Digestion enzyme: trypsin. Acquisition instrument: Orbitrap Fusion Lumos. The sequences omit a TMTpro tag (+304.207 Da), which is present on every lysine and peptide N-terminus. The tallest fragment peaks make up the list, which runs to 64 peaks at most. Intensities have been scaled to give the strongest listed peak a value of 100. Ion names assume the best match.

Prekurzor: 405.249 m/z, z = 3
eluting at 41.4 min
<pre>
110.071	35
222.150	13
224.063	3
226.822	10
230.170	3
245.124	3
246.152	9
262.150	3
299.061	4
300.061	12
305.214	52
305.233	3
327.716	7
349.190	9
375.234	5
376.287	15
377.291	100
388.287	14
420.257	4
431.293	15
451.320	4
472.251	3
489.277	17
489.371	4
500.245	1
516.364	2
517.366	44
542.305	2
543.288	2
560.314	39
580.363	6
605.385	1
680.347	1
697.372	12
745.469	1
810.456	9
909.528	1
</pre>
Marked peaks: 262.15 y2, 375.23 y3, 489.28 y4, 560.31 y5, 697.37 y6, 349.19 y6^2, 810.46 y7, 517.37 b2, 327.72 b3^2, 420.26 b5^2, 245.12 y2-17, 472.25 y4-17, 542.31 y5-18, 543.29 y5-17, 680.35 y6-17, 376.29 a1, 489.37 a2, 110.07 Imm-H, 305.21 tag ion
ID: VLHANISR
Estimated probability: 99%
Elemental formula: C47[13C]7H93N15[15N]2O14
Share of listed intensity explained: 57%
Bonds covered: 6 of 7
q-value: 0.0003
Precursor neutral mass: 1212.725 Da
Order not fixed by the main ion series: S7-R8